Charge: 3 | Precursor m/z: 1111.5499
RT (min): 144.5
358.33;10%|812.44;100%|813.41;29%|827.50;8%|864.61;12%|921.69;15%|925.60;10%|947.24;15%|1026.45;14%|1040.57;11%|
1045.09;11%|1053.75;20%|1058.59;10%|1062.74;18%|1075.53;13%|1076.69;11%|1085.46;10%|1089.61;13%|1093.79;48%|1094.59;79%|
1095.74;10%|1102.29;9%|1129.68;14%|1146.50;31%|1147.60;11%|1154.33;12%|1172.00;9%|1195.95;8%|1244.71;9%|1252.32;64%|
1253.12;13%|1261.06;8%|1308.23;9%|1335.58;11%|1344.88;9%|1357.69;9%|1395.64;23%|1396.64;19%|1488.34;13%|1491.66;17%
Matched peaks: no assignments
Best match: unidentified

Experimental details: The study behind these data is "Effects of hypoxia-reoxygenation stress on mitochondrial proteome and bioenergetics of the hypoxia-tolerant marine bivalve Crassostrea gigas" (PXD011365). The biological material was derived from Magallana gigas. The sample: material: gill mitochondria; extract: phosphoprotein-enriched mitochondrial proteins. The digestion used trypsin. Ion dissociation was performed by CID. Fragments were measured at unit resolution, so match them within 0.5 m/z.